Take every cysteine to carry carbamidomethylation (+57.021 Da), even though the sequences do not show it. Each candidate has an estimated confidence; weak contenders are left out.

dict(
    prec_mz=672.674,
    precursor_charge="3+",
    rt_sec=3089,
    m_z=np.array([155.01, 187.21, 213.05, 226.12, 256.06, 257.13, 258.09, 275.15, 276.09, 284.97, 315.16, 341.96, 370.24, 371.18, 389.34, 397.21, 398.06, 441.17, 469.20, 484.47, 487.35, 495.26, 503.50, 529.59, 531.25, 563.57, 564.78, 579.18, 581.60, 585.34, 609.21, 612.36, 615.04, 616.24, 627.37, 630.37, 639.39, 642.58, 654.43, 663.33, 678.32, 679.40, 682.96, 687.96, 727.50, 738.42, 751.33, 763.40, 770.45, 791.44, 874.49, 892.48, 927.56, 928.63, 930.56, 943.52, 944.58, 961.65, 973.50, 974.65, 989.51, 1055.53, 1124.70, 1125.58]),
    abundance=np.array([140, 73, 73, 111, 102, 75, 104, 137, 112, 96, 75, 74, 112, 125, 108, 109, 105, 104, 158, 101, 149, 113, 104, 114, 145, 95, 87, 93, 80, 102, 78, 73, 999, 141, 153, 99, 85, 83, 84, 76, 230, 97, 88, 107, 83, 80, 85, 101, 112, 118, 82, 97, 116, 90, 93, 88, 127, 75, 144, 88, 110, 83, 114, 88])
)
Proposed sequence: R[Label:13C(6)15N(4)]GFCFITYTDEEPVK[Label:13C(6)15N(2)]K[Label:13C(6)15N(2)]
Confidence in the match: very strong, 99%
Close rivals: none close
Theoretical neutral mass: 2015.0033 Da; Cleavages seen: 8 of 15; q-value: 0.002; Observed mass: 2015.000 Da; Residues the ladder does not order: R1-F3, T9-E12, P13-K15
Identified fragments: 678.32: b5, 627.37: b10-H2O²⁺, 487.35: y4, 531.25: b4, 155.01: y1, 371.18: b3, 791.44: b6, 1124.70: y9, 763.40: a6, 679.40: b5 13C, 892.48: b7, 1125.58: y9 13C, 943.52: y8-H2O, 1055.53: b8, 961.65: y8

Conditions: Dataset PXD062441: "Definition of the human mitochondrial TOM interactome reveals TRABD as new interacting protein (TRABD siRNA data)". organism=Homo sapiens. Conditions of this sample: strain: HEK293 Flp-In T-REx; material: whole cell lysate; medium: SILAC DMEM high glucose with 10% dialyzed FBS; time: 72 h after siRNA transfection; silac mix: TRABD siRNA versus non-targeting siRNA. For digestion, trypsin was used. Fragmentation was carried out by HCD, with Orbitrap Ascend as the instrument. MS2 resolution: low (0.5 m/z tolerance).